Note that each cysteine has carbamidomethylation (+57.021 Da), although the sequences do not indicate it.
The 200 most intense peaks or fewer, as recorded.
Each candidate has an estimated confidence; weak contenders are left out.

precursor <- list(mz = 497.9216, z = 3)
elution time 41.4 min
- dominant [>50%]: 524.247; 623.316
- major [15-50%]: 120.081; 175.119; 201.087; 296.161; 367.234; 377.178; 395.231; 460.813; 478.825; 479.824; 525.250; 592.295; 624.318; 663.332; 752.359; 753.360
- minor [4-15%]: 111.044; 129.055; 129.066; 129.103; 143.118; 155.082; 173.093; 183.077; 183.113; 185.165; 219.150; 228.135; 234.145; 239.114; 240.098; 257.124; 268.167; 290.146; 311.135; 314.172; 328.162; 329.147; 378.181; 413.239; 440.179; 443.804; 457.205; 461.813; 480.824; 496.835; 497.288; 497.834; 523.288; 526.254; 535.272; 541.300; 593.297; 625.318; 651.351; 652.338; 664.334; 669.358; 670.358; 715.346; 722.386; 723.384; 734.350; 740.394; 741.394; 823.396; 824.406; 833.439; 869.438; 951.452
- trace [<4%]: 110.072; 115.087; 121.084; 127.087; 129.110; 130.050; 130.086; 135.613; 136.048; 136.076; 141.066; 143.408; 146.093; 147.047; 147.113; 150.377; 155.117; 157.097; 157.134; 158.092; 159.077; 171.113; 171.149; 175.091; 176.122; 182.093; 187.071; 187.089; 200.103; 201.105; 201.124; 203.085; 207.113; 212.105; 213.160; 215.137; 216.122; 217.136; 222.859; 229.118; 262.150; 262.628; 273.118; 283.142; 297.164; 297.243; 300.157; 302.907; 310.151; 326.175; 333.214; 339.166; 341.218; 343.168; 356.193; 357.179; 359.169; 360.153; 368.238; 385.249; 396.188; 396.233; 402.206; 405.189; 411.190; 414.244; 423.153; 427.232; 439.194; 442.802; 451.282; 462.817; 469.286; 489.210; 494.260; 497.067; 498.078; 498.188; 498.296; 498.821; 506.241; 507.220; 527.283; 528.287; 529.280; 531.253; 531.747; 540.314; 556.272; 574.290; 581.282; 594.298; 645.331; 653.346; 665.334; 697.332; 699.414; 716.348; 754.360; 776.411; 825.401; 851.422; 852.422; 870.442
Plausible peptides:
#1 EALVQQAEVFSDR (confident, 99%)
Modifications: none | Theoretical neutral mass: 1490.7365 Da | Share of listed intensity explained: 61% | Bonds covered: 11 of 12 | From protein: Cytochrome P450 2U1 (CYP2U1, Q7Z449) | Protein positions: 138-150 | Species: Homo sapiens | Precursor neutral mass: 1490.743 Da | Stretches of unproven order: E1-A2
Fragment ions: 175.119 is y1, 290.146 is y2, 377.178 is y3, 524.247 is y4, 262.628 is y4^2, 623.316 is y5, 752.359 is y6, 823.396 is y7, 951.452 is y8, 201.087 is b2, 314.172 is b3, 413.239 is b4, 541.300 is b5, 669.358 is b6, 740.394 is b7, 869.438 is b8, 158.092 is y1-NH3, 273.118 is y2-NH3, 359.169 is y3-H2O, 360.153 is y3-NH3, 506.241 is y4-H2O, 507.220 is y4-NH3, 734.350 is y6-H2O, 531.253 is y9-H2O^2, 531.747 is y9-NH3^2, 581.282 is y10-NH3^2, 183.077 is b2-H2O, 296.161 is b3-H2O, 395.231 is b4-H2O, 523.288 is b5-H2O, 651.351 is b6-H2O, 652.338 is b6-NH3, 722.386 is b7-H2O, 851.422 is b8-H2O, 173.093 is a2, 185.165 is int LV-CO, 200.103 is int QA, 201.124 is int EV-CO, 213.160 is int LV, 228.135 is int VQ, 229.118 is int EV, 257.124 is int QQ, 300.157 is int AEV, 311.135 is int QAE-H2O, 328.162 is int QQA, 329.147 is int QAE, 341.218 is int LVQ, 356.193 is int VQQ, 427.232 is int VQQA, 457.205 is int QQAE, 120.081 is imm(F), 121.084 is imm(F)+i, 176.122 is y1+i, 297.164 is b3-H2O+i, 378.181 is y3+i, 396.233 is b4-H2O+i, 414.244 is b4+i, 525.250 is y4+i, 526.254 is y4+2i, 624.318 is y5+i, 625.318 is y5+2i, 653.346 is b6-NH3+i, 670.358 is b6+i, 723.384 is b7-H2O+i, 741.394 is b7+i, 753.360 is y6+i, 754.360 is y6+2i, 824.406 is y7+i, 870.442 is b8+i

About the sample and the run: The biological source of the sample is Homo sapiens. Digestion protease: trypsin. Which fragmentation method? HCD.